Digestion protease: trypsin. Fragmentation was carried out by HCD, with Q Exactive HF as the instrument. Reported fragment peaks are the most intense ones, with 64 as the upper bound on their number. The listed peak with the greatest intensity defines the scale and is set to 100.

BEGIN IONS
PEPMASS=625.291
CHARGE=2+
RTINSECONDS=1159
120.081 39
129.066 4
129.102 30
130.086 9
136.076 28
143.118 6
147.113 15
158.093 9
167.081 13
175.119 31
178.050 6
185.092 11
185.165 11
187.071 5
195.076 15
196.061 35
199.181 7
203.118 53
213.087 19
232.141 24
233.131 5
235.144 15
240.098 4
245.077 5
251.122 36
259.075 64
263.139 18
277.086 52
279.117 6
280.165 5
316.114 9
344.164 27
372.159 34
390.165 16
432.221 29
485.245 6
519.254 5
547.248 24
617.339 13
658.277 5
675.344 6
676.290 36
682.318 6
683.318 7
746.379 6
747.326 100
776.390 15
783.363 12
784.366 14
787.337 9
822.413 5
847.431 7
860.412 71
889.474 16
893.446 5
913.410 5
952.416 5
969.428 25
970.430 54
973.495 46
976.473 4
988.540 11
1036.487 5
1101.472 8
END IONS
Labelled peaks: 175.12 is y1 +R | 232.14 is y2 +G | 432.22 is y4 +AE | 547.25 is y5 +N[Deamidated] | 676.29 is y6 +E | 747.33 is y7 +A | 860.41 is y8 +L | 973.50 is y9 +I | 277.09 is b2 +EM[Oxidation] | 158.09 is y1-NH3 | 658.28 is y6-H2O | 213.09 is b2-CH4SO | 259.08 is b2-H2O | 372.16 is b3-H2O | 485.25 is b4-H2O | 187.07 is internal N[Deamidated]A | 245.08 is internal EN[Deamidated] | 316.11 is internal AEN[Deamidated]
Assignment: EM[Oxidation]ILAEN[Deamidated]AEGR
Assignment confidence: 99%
Modified residues: oxidation on M2 and deamidation on N7
Intensity explained: 46%
Cleavages seen: 8 of 10
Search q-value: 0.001
Residues the ladder does not order: E1-M2, A8-E9